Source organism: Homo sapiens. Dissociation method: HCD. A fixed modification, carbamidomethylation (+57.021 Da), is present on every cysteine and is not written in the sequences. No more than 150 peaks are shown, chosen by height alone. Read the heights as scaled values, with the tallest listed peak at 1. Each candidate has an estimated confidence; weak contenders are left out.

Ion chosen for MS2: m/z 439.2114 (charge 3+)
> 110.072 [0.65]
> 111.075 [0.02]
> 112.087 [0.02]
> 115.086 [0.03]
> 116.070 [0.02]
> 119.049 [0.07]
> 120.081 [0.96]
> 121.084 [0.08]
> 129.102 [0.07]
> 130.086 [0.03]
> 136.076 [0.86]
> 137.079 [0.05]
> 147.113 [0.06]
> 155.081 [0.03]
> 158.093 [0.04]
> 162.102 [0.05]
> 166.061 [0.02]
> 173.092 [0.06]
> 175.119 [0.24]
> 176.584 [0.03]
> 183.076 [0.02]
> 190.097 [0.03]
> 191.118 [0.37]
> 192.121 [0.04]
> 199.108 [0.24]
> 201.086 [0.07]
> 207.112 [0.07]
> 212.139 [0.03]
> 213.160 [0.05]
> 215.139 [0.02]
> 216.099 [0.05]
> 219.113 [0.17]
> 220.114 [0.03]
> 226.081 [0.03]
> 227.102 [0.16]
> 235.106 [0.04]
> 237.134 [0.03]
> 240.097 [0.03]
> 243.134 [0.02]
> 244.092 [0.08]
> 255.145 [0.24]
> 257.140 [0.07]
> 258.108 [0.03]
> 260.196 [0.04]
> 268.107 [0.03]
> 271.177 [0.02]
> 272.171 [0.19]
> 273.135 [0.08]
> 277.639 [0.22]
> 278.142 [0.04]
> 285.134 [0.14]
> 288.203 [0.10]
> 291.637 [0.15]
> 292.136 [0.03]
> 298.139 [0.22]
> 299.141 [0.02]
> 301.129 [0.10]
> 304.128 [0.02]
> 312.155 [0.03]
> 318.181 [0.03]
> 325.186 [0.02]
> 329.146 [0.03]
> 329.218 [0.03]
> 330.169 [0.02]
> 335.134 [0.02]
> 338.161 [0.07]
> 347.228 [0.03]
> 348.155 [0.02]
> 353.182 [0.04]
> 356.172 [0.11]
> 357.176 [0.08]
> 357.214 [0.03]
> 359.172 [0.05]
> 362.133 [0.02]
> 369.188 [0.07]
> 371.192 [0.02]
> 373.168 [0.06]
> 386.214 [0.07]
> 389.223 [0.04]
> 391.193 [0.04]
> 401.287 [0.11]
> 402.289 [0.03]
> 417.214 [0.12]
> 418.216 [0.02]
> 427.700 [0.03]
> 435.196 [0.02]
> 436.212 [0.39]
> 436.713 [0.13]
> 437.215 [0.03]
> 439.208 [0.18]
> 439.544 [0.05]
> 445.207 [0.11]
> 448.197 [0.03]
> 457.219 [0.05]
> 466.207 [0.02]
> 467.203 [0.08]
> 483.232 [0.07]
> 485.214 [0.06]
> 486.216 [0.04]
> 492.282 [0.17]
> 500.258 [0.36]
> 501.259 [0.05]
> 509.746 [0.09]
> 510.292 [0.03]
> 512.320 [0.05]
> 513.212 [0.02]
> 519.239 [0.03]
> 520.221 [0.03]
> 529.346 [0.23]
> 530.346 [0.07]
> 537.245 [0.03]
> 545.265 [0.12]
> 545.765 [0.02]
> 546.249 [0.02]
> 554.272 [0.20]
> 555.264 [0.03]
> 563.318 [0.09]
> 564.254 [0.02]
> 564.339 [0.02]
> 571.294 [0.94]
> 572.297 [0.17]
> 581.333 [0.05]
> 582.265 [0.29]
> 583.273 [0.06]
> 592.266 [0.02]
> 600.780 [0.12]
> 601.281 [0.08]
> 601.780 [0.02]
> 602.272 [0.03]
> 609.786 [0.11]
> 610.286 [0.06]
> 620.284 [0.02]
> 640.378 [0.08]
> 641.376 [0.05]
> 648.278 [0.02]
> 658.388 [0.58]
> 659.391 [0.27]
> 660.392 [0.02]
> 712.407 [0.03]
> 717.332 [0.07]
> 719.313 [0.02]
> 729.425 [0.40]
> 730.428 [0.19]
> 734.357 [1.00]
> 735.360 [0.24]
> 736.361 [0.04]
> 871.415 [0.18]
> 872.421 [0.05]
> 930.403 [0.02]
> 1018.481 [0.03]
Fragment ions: y1 at 175.12 | y2 at 272.17 | y3 at 386.21 | y4 at 500.26 | y5 at 571.29 | y6 at 734.36 | y7 at 871.42 | y7^2+ at 436.21 | y8 at 1018.48 | y8^2+ at 509.75 | y9^2+ at 545.27 | y10^2+ at 609.79 | b2 at 227.10 | b3 at 298.14 | b4 at 445.21 | b5 at 582.27 | b5^2+ at 291.64 | b6^2+ at 373.17 | b8 at 930.40 | y1-NH3 at 158.09 | y2-NH3 at 255.15 | y3-NH3 at 369.19 | y4-NH3 at 483.23 | y5-NH3 at 554.27 | y5-NH3^2+ at 277.64 | y6-NH3 at 717.33 | y6-NH3^2+ at 359.17 | y7-NH3^2+ at 427.70 | y10-H2O^2+ at 600.78 | b5-H2O at 564.25 | a2 at 199.11 | a4 at 417.21 | precursor^3+ at 439.21 | int(EA-CO) at 173.09 | int(EA-H2O) at 183.08 | int(AF-CO) at 191.12 | int(EA) at 201.09 | int(YA-CO) at 207.11 | int(AF) at 219.11 | int(YA) at 235.11 | int(FH-CO) at 257.14 | int(HY-CO) at 273.14 | int(FH) at 285.13 | int(HY) at 301.13 | int(EAF) at 348.16 | int(AFH) at 356.17 | int(FHY) at 448.20 | int(EAFH) at 485.21 | H immonium at 110.07 | R-NH3 immonium at 112.09 | F immonium at 120.08 | Y immonium at 136.08 | H immonium isotope at 111.08 | F immonium isotope at 121.08 | Y immonium isotope at 137.08 | int(AF-CO) isotope at 192.12 | int(AF) isotope at 220.11 | y5-NH3^2+ isotope at 278.14 | b5^2+ isotope at 292.14 | b3 isotope at 299.14 | a4 isotope at 418.22 | y7^2+ isotope at 436.71 | y7^2+ 2nd isotope at 437.22 | precursor^3+ isotope at 439.54 | int(EAFH) isotope at 486.22 | y4 isotope at 501.26 | y9^2+ isotope at 545.77 | y5 isotope at 572.30 | b5 isotope at 583.27 | y10-H2O^2+ isotope at 601.28 | y10-H2O^2+ 2nd isotope at 601.78 | y10^2+ isotope at 610.29 | y6 isotope at 735.36 | y6 2nd isotope at 736.36 | y7 isotope at 872.42
Proposed sequence: PEAFHYANNPR
Confidence: very high
Modifications: none | Chemical formula: C59H82N18O17 | Precursor mass error: +1.4 ppm | Taxon: Homo sapiens